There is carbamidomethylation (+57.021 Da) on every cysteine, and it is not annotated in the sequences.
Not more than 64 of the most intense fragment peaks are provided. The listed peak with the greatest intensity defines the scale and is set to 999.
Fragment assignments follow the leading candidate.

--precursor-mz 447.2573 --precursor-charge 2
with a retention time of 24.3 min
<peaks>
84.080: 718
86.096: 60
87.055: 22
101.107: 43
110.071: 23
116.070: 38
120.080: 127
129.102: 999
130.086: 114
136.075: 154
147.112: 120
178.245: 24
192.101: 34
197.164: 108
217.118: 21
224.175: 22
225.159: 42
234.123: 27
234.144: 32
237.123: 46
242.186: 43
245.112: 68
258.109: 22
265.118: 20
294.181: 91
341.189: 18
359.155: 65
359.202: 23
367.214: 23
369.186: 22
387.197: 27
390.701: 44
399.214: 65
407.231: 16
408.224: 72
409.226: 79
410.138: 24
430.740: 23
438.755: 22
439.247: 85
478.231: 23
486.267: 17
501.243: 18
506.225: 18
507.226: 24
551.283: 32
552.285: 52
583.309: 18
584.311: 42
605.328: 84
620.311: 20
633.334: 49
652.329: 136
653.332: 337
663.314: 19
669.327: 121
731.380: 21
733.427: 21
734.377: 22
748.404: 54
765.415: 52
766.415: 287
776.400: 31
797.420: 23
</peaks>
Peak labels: 84.080 (immonium K-NH3) | 86.096 (immonium L/I) | 87.055 (immonium N) | 101.107 (a1) | 120.080 (immonium F) | 129.102 (y1-H2O) | 130.086 (y1-NH3) | 147.112 (y1) | 224.175 (b2-H2O) | 225.159 (b2-NH3) | 242.186 (b2) | 294.181 (y2) | 408.224 (y3) | 551.283 (y4) | 583.309 (b5-NH3) | 652.329 (y5) | 765.415 (y6)
Suggested sequence: KLTE(+14.02)NFK
Match probability: 90%
PTMs: methylation on E4
Calculated mass: 892.5018 Da
Share of listed intensity explained: 53%
Backbone bonds with an ion: 6 of 6
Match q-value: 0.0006
Observed mass: 892.500 Da

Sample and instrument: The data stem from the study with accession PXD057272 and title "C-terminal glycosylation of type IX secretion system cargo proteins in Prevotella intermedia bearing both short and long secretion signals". Sample from Prevotella intermedia ATCC 25611 = DSM 20706. Sample details: strain: ATCC 25611; medium: brain-heart infusion and tryptic soy broth with hemin, vitamin K and cysteine; time: 24 h growth. The digesting enzyme was trypsin. Fragmentation: HCD; instrument: Orbitrap Fusion Lumos.